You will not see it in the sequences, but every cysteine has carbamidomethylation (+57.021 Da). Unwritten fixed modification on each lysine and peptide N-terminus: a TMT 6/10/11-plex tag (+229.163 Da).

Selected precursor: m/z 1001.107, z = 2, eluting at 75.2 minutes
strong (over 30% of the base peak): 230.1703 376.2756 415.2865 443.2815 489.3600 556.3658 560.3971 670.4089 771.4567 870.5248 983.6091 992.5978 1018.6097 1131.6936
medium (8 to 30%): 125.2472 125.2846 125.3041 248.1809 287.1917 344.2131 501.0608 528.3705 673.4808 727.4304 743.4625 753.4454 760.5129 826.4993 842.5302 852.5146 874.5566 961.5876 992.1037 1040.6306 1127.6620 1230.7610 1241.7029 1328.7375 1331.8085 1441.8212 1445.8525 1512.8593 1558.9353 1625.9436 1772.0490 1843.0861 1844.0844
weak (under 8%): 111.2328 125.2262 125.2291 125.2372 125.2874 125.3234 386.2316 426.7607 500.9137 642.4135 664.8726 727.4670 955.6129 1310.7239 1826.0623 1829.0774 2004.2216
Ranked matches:
1. GGVLNTVIGSNSIALK (0.99)
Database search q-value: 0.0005
Taxon: Gadus morhua
Residues whose order the peaks leave open: none
Marked peaks: [(376.28, "y1"), (489.36, "y2"), (560.40, "y3"), (673.48, "y4"), (760.51, "y5"), (874.56, "y6"), (961.59, "y7"), (1018.61, "y8"), (1131.69, "y9"), (1230.76, "y10"), (1331.81, "y11"), (1445.85, "y12"), (1558.94, "y13"), (287.19, "b1"), (344.21, "b2"), (443.28, "b3"), (556.37, "b4"), (670.41, "b5"), (771.46, "b6"), (870.52, "b7"), (983.61, "b8"), (1040.63, "b9"), (1127.66, "b10"), (1241.70, "b11"), (1328.74, "b12"), (1441.82, "b13"), (1512.86, "b14"), (1625.94, "b15"), (753.45, "b6-H2O"), (852.51, "b7-H2O"), (1310.72, "b12-H2O"), (415.29, "a3"), (528.37, "a4"), (642.41, "a5"), (743.46, "a6"), (842.53, "a7"), (955.61, "a8"), (992.10, "prec-H2O++"), (992.60, "prec-NH3++"), (230.17, "intact tag")]

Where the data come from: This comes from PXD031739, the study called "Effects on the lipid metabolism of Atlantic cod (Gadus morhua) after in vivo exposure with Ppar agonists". In terms of species, the sample is from Gadus morhua. Conditions of this sample: material: liver. Proteolytic enzyme: trypsin. Which instrument and fragmentation? Q Exactive and HCD.